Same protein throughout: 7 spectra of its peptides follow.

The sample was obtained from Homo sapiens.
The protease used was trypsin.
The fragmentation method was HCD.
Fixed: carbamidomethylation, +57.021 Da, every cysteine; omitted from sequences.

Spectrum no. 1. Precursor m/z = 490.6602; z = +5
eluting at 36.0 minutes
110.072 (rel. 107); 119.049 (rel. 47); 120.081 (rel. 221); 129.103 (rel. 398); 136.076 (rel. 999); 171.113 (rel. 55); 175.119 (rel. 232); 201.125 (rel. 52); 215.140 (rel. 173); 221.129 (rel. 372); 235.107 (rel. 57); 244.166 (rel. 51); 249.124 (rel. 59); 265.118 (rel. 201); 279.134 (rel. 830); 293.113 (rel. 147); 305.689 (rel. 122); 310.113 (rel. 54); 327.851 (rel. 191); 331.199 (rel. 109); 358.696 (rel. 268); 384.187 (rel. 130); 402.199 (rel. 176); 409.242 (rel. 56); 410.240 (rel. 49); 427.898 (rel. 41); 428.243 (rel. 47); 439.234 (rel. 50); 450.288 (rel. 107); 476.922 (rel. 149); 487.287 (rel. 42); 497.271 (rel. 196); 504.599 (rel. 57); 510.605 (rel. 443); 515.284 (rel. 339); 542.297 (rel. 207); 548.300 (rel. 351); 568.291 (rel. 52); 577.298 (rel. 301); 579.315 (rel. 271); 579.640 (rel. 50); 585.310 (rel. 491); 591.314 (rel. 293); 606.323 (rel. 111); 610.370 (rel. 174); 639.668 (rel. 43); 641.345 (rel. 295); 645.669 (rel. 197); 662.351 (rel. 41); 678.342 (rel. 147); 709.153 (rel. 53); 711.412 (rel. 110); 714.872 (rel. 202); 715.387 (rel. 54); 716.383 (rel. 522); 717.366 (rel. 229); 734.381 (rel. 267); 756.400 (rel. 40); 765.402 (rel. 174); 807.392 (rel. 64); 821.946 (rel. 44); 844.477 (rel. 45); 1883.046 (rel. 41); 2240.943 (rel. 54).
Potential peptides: {"DKGTLYELTFKGDHKHEFKR": "99%"}
Interpreted peaks:
mz,ion
110.072,immonium H
120.081,immonium F
136.076,immonium Y
175.119,y1
215.140,internal TL
221.129,internal TF-CO
249.124,internal TF
265.118,internal YE-CO
293.113,internal YE
310.113,internal GDH
327.851,y7+++
358.696,y5++
384.187,b4-H2O
402.199,b4
427.898,y10+++
450.288,y3
476.922,y11+++
487.287,a5
497.271,b5-H2O
510.605,y12+++
515.284,b5
548.300,y13+++
568.291,y9-H2O++
577.298,y9++
591.314,y14+++
641.345,y10++
645.669,y15+++
678.342,b6
714.872,y11++
716.383,y5
756.400,y12-H2O++
765.402,y12++
807.392,b7
821.946,y13++
844.477,y6

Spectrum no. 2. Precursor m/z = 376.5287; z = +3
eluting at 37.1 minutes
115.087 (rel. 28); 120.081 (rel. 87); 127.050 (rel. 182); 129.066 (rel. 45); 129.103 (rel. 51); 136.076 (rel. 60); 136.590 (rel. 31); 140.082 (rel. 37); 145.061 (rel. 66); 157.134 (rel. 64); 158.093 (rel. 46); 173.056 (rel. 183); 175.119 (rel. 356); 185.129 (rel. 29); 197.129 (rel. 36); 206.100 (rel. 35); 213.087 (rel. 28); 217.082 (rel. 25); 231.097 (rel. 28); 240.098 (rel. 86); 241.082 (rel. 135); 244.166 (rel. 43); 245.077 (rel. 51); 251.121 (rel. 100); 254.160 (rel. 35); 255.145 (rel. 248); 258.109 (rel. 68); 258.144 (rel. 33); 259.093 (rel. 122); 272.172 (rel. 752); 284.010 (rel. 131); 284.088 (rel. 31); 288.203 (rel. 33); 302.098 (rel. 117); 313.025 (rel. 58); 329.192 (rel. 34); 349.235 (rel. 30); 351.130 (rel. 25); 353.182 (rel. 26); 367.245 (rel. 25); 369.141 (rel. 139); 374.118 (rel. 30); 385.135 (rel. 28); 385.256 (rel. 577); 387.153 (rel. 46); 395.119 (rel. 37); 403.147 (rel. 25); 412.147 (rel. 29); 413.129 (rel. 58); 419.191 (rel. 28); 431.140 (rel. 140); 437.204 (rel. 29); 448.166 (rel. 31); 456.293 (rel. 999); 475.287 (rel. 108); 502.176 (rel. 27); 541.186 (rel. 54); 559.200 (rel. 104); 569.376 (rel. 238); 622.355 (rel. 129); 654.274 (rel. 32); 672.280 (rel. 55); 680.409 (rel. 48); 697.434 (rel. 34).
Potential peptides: {"GDEEQLALPR": "99%"}
Interpreted peaks:
mz,ion
136.590,y2++
145.061,a2
157.134,internal LA-CO
158.093,y1-NH3
173.056,b2
175.119,y1
185.129,internal LA
217.082,internal DE-CO
231.097,internal EE-CO
240.098,internal EQ-H2O
241.082,internal EE-H2O
245.077,internal DE
254.160,y2-H2O
255.145,y2-NH3
258.109,internal EQ
259.093,internal EE
272.172,y2
284.088,b3-H2O
302.098,b3
367.245,y3-H2O
369.141,internal EEQ-H2O
374.118,internal DEE
385.256,y3
387.153,internal EEQ
403.147,a4
413.129,b4-H2O
431.140,b4
456.293,y4
502.176,internal DEEQ
541.186,b5-H2O
559.200,b5
569.376,y5
654.274,b6-H2O
672.280,b6
680.409,y6-NH3
697.434,y6

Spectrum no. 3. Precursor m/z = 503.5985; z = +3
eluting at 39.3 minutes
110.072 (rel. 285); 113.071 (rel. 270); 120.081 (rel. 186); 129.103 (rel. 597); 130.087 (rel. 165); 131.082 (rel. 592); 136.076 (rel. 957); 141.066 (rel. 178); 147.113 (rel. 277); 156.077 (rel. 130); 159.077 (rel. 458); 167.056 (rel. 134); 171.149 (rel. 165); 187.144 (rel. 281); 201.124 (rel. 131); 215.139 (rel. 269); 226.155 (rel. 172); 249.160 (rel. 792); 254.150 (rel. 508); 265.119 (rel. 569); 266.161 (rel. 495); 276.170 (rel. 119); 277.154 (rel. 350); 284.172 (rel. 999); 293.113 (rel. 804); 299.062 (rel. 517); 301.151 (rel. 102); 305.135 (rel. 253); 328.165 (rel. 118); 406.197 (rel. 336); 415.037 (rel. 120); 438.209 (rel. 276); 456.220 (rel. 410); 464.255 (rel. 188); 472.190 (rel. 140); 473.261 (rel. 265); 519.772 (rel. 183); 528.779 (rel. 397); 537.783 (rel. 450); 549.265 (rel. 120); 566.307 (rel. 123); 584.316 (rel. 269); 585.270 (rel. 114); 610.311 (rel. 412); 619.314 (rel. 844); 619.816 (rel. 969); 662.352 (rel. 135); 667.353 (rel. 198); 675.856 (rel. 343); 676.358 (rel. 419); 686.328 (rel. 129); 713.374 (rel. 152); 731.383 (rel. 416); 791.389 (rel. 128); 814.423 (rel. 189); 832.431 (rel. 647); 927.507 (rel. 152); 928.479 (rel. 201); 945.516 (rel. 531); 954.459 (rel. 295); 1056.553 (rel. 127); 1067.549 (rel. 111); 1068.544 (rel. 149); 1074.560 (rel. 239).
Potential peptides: {"GTLYELTFKGDHK": "99%"}
Interpreted peaks:
mz,ion
110.072,immonium H
120.081,immonium F
129.103,y1-H2O
130.087,y1-NH3
131.082,a2
136.076,immonium Y
141.066,b2-H2O
147.113,y1
159.077,b2
187.144,internal TL-CO
215.139,internal TL
249.160,internal LY-CO
254.150,b3-H2O
265.119,internal YE-CO
266.161,y2-H2O
276.170,internal FK
277.154,internal LY
284.172,y2
293.113,internal YE
301.151,internal KGD
406.197,internal LYE
438.209,y4-H2O
456.220,y4
464.255,y8-H2O++
473.261,y8++
528.779,y9-H2O++
537.783,y9++
566.307,y5-H2O
584.316,y5
610.311,y10-H2O++
619.314,y10++
619.816,y10++ iso1
675.856,y11++
676.358,y11++ iso1
713.374,y6-H2O
731.383,y6
814.423,y7-H2O
832.431,y7
927.507,y8-H2O
945.516,y8
1056.553,y9-H2O
1074.560,y9

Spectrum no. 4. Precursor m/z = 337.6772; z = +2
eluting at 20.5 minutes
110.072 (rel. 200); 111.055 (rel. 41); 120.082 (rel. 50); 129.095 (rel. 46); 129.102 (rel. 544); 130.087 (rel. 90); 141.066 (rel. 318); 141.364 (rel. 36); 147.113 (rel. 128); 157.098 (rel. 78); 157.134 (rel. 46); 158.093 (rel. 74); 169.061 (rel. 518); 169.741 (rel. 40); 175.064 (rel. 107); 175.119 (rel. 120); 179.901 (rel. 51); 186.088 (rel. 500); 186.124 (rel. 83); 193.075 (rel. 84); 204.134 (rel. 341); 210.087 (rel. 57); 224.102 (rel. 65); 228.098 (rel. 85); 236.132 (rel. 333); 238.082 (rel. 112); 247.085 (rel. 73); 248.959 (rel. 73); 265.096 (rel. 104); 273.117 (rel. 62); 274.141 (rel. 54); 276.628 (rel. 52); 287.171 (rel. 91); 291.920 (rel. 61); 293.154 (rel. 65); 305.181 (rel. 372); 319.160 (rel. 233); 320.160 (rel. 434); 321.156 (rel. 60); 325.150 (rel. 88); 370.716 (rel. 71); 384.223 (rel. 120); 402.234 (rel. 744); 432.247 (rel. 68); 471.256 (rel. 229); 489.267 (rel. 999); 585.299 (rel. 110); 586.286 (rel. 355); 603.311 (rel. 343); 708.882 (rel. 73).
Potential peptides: {"ANSPTGK": "99%"}
Interpreted peaks:
mz,ion
129.102,y1-H2O
130.087,y1-NH3
147.113,y1
158.093,a2
169.061,b2-NH3
186.088,b2
186.124,y2-H2O
204.134,y2
236.132,y5-H2O++
273.117,b3
287.171,y3-H2O
293.154,y6-H2O++
305.181,y3
384.223,y4-H2O
402.234,y4
471.256,y5-H2O
489.267,y5
585.299,y6-H2O
586.286,y6-NH3
603.311,y6

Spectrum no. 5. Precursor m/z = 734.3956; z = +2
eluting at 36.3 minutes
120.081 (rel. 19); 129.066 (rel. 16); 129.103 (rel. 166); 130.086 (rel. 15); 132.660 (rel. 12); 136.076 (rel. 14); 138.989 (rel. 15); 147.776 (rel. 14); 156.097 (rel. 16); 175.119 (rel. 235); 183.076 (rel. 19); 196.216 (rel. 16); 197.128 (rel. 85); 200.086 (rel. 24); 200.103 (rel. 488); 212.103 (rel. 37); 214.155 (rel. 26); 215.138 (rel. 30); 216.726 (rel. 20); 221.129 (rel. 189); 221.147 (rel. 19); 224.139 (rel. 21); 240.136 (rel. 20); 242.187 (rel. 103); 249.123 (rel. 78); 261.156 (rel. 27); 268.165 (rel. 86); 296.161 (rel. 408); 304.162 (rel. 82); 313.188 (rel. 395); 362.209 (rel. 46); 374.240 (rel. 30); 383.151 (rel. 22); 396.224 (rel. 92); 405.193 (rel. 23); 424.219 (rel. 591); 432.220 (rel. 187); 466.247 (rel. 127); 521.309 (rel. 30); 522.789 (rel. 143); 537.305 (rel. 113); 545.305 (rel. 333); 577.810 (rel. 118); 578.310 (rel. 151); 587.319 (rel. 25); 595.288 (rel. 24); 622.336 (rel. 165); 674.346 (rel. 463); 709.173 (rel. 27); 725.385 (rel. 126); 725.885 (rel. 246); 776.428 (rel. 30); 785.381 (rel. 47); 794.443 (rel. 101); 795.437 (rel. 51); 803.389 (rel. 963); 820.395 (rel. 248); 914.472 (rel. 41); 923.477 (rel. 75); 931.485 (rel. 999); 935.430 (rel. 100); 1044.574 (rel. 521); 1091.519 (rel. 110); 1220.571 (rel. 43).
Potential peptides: {"[-17.0265]-QIAQLKEELQER": "99%"}
Interpreted peaks:
mz,ion
175.119,y1
197.128,a2
200.103,internal AQ
242.187,internal LK
268.165,a3
296.161,b3
304.162,y2
313.188,internal IAQ
396.224,a4
424.219,b4
432.220,y3
466.247,y7++
522.789,y8++
537.305,b5
545.305,y4
577.810,y9-H2O++
578.310,y9-NH3++
622.336,y10++
674.346,y5
725.385,p-H2O++
725.885,p-NH3++
776.428,b7-H2O
785.381,y6-H2O
794.443,b7
803.389,y6
923.477,b8
931.485,y7
1044.574,y8

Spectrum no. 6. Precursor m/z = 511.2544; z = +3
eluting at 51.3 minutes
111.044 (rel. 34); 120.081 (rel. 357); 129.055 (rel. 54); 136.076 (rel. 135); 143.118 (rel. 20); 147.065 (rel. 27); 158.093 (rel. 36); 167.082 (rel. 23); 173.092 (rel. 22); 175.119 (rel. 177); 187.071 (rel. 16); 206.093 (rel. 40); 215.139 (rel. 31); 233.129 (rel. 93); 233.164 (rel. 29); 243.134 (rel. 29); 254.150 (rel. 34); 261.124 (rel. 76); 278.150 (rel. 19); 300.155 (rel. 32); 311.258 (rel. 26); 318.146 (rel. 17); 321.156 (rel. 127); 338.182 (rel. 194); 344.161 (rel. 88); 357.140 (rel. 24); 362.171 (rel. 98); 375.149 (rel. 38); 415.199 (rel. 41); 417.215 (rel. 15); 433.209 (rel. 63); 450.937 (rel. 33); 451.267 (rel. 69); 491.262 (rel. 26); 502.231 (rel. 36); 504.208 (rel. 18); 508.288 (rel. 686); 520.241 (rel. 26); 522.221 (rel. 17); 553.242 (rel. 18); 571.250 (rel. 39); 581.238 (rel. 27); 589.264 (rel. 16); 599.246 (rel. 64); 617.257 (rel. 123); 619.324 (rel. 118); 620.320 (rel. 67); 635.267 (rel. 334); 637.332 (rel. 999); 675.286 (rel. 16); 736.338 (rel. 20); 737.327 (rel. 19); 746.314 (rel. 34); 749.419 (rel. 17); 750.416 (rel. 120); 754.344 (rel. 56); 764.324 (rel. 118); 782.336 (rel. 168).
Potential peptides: {"PYTASDFIEGIYR": "99%"}
Interpreted peaks:
mz,ion
120.081,immonium F
136.076,immonium Y
158.093,y1-NH3
173.092,internal TA
175.119,y1
187.071,internal EG
215.139,internal IE-CO
233.129,a2
243.134,internal IE
261.124,b2
300.155,internal IEG
321.156,y2-NH3
338.182,y2
344.161,b3-H2O
362.171,b3
375.149,internal TASD
415.199,b4-H2O
433.209,b4
451.267,y3
491.262,y4-NH3
502.231,b5-H2O
508.288,y4
520.241,b5
617.257,b6-H2O
619.324,y5-H2O
635.267,b6
637.332,y5
750.416,y6
754.344,a7
764.324,b7-H2O
782.336,b7

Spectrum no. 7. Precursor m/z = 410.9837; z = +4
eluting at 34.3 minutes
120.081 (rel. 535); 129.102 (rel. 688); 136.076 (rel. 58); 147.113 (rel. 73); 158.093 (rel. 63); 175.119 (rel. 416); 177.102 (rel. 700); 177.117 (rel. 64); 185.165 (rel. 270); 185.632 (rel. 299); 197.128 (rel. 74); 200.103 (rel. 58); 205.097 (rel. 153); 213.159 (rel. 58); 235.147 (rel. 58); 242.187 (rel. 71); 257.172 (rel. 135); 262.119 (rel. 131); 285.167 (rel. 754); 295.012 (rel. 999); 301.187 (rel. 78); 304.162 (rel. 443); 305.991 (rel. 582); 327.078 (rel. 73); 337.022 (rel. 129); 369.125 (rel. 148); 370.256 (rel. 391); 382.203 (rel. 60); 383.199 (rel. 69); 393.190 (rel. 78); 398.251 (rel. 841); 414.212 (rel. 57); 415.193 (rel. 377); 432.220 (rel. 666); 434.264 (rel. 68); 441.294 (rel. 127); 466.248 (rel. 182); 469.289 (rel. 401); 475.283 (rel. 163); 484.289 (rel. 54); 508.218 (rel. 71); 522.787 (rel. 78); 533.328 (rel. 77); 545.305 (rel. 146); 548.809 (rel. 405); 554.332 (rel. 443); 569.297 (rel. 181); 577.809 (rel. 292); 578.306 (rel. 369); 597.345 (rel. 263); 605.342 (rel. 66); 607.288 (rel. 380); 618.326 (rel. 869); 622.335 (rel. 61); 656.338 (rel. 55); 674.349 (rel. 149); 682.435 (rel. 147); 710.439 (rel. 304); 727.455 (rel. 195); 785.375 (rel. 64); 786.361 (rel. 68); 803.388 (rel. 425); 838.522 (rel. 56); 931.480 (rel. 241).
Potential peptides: {"RQIAQLKEELQER": "99%"}
Interpreted peaks:
mz,ion
158.093,y1-NH3
175.119,y1
200.103,internal AQ
235.147,b4++
242.187,internal LK
257.172,a2
285.167,b2
304.162,y2
370.256,a3
393.190,y6-H2O++
398.251,b3
414.212,y3-H2O
415.193,y3-NH3
432.220,y3
441.294,a4
466.248,y7++
469.289,b4
475.283,b8-H2O++
484.289,b8++
522.787,y8++
545.305,y4
548.809,b9++
577.809,y9-H2O++
578.306,y9-NH3++
597.345,b5
622.335,y10++
656.338,y5-H2O
674.349,y5
682.435,a6
710.439,b6
785.375,y6-H2O
786.361,y6-NH3
803.388,y6
838.522,b7
931.480,y7

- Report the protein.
  Chondroitin sulfate N-acetylgalactosaminyltransferase 1 (CSGALNACT1, Q8TDX6).

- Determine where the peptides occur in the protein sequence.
  GDEEQLALPR (38-47), ANSPTGK (48-54), RQIAQLKEELQER (77-89), QIAQLKEELQER (78-89), PYTASDFIEGIYR (203-215), DKGTLYELTFKGDHKHEFKR (219-238), GTLYELTFKGDHK (221-233).

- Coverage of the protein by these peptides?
  Together they cover 63 out of 532 residues (12%).